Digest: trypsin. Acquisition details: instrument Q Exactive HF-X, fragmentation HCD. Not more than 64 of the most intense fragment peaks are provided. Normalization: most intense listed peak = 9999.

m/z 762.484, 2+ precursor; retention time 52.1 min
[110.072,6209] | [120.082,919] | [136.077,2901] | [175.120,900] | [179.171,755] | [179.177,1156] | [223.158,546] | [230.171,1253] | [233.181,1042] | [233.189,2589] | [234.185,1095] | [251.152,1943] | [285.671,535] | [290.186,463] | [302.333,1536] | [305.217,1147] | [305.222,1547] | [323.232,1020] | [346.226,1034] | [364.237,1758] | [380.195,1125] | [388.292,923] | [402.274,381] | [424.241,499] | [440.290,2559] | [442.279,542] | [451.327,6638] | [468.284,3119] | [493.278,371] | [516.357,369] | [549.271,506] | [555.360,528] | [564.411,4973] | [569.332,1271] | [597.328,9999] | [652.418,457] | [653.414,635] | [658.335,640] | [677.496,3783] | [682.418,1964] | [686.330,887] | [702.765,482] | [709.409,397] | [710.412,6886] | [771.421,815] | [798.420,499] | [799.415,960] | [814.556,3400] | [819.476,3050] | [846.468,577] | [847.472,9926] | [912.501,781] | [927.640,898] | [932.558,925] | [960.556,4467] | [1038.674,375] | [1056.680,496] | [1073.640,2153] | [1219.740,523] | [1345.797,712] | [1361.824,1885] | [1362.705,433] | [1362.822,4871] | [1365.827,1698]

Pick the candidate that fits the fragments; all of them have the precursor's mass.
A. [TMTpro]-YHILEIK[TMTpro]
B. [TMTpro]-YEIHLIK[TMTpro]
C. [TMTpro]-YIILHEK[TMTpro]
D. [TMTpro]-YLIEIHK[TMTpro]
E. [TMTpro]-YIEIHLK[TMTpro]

Answer B: [TMTpro]-YEIHLIK[TMTpro]. Matched b and y ions by option: 6 for A, 13 for B, 4 for C, 4 for D and 8 for E.

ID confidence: very high
Ion assignments:
m/z 597.328: b2
m/z 847.472: b4
m/z 710.412: b3
m/z 451.327: y1
m/z 110.072: Imm-H
m/z 564.411: y2
m/z 960.556: b5
m/z 677.496: y3
m/z 814.556: y4
m/z 468.284: b1
m/z 819.476: a4
m/z 136.077: Imm-Y
m/z 440.290: a1
m/z 1073.640: b6
m/z 682.418: a3
m/z 251.152: internal IH
m/z 364.237: internal IHL
m/z 569.332: a2
m/z 305.217: whole tag
m/z 380.195: internal EIH
m/z 932.558: a5
m/z 927.640: y5
m/z 223.158: internal IH-CO
m/z 424.241: b4²⁺
m/z 1056.680: y6
m/z 1038.674: y6-H2O